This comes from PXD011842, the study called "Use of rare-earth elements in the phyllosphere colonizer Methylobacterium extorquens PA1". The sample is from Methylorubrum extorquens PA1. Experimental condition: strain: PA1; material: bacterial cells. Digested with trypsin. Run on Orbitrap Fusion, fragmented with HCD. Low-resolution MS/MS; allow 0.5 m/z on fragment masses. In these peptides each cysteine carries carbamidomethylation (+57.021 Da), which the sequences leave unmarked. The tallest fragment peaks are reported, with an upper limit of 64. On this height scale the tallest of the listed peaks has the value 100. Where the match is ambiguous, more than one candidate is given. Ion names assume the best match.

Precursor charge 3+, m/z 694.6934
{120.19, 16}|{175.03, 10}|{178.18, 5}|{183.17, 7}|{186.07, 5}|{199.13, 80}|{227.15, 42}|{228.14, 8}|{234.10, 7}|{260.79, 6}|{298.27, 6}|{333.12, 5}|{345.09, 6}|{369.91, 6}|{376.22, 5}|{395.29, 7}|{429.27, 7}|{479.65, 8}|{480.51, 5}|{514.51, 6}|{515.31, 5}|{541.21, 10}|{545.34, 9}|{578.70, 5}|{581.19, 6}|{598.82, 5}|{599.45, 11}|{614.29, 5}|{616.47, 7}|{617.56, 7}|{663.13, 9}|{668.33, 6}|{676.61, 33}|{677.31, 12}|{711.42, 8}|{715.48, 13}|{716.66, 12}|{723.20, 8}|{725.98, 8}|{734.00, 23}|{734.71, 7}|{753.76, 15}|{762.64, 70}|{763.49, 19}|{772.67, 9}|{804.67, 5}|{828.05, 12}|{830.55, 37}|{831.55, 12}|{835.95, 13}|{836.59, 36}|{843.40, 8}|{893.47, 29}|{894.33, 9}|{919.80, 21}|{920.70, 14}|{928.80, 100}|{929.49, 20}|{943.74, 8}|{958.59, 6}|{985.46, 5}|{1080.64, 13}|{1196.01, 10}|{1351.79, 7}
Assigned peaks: 120.19 = imm(F); 175.03 = y1; 199.13 = a2; 227.15 = b2; 298.27 = b3; 395.29 = b4-NH3; 541.21 = y10++ or b5-H2O; 545.34 = y5; 599.45 = b6-NH3 or y6-NH3; 676.61 = y13++; 715.48 = y7; 734.00 = y14++ or b14++; 762.64 = y15++; 830.55 = y8; 831.55 = y8 isotope; 835.95 = y16++; 928.80 = y18++; 943.74 = y9; 1080.64 = y10; 1351.79 = y13
First choice: LIANFGN(+0.98)GVDHIDVAGALER
How sure: 0.90
Close rivals: none close
Mods: deamidation on N7
Share of listed intensity explained: 56%
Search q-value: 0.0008
Organism: Methylorubrum extorquens
Neutral mass: 2081.058 Da